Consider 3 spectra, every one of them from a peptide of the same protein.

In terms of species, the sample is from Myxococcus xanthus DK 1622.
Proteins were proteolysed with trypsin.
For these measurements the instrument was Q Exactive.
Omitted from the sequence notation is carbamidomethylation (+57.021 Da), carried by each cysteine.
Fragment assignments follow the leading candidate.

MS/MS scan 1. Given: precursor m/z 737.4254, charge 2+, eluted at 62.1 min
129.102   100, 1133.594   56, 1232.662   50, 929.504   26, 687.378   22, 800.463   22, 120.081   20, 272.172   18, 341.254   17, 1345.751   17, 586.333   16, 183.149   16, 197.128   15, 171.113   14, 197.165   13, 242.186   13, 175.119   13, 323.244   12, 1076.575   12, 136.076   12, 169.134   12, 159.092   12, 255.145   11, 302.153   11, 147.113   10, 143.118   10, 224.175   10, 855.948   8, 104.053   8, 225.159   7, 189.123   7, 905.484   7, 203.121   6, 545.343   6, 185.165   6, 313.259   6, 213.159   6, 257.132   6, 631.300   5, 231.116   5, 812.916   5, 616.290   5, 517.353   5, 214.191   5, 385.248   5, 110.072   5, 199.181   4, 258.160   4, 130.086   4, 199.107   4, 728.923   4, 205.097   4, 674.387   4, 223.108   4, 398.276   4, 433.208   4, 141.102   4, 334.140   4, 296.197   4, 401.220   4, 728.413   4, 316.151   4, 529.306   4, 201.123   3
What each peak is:
  120.081 immonium F
  143.118 internal GI-CO
  171.113 internal GI
  175.119 y1
  185.165 internal LV-CO
  205.097 internal GF
  213.159 internal LV
  214.191 a2
  224.175 b2-H2O
  225.159 b2-NH3
  242.186 b2
  255.145 y2-NH3
  272.172 y2
  313.259 a3
  323.244 b3-H2O
  334.140 internal GFE
  341.254 b3
  398.276 b4
  433.208 internal VGFE
  517.353 a5
  529.306 y5
  545.343 b5
  586.333 y6
  674.387 b6
  687.378 y7
  728.413 precursor-H2O++
  800.463 y8
  929.504 y9
  1076.575 y10
  1133.594 y11
  1232.662 y12
  1345.751 y13
Putative IDs:
1) KLVGFELTGSGIPR | 99%

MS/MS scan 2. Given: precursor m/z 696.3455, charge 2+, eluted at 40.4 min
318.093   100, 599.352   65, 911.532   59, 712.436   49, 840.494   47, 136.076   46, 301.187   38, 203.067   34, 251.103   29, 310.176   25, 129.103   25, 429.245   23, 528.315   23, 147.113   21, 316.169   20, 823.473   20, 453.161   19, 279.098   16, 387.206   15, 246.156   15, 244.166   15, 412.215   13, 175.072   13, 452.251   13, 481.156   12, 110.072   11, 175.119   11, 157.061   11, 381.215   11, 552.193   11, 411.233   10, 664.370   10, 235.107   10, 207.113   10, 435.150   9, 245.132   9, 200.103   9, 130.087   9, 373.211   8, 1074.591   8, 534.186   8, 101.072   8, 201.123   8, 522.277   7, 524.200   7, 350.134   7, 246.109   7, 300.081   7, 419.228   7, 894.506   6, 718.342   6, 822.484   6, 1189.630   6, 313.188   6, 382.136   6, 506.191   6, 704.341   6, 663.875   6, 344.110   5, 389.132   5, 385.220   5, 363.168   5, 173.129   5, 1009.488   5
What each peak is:
  101.072 immonium Q
  129.103 y1-H2O
  130.087 y1-NH3
  136.076 immonium Y
  147.113 y1
  175.072 a2
  200.103 internal AQ
  203.067 b2
  207.113 internal YA-CO
  235.107 internal YA
  244.166 y2
  251.103 internal DY-CO
  279.098 internal DY
  300.081 b3-H2O
  301.187 y3
  313.188 internal AQI
  318.093 b3
  350.134 internal DYA
  363.168 internal YAQ
  411.233 y4-H2O
  412.215 y4-NH3
  429.245 y4
  453.161 a4
  481.156 b4
  524.200 a5
  528.315 y5
  534.186 b5-H2O
  552.193 b5
  599.352 y6
  712.436 y7
  823.473 y8-NH3
  840.494 y8
  894.506 y9-NH3
  911.532 y9
  1074.591 y10
  1189.630 y11
Putative IDs:
1) SDDYAQIAVQGPK | 99%

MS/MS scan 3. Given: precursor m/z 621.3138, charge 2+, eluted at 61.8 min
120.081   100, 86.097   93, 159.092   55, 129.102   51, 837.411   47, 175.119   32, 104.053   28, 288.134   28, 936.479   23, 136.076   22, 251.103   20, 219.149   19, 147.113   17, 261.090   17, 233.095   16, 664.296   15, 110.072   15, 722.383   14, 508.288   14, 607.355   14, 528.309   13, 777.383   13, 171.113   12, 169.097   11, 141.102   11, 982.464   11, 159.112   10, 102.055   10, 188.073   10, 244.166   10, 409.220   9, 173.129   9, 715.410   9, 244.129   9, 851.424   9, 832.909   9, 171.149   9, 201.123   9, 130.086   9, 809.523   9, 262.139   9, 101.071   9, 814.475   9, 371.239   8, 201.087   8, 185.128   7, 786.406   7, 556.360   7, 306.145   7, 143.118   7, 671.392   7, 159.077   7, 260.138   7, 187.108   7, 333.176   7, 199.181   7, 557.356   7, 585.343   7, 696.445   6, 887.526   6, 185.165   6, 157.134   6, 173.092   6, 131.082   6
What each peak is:
  120.081 immonium F
  131.082 a2
  136.076 immonium Y
  159.077 b2
  175.119 y1
  288.134 b3-H2O
  306.145 b3
  409.220 y3
  508.288 y4
  607.355 y5
  722.383 y6
  837.411 y7
  936.479 y8
Putative IDs:
1) GTFVDDVVAYR | 99%

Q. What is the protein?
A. Aminomethyltransferase (gcvT, Q1D7X4).

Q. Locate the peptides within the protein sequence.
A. GTFVDDVVAYR (94-104), SDDYAQIAVQGPK (139-151), KLVGFELTGSGIPR (283-296).

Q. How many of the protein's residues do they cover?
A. Coverage 10% (38/362 residues).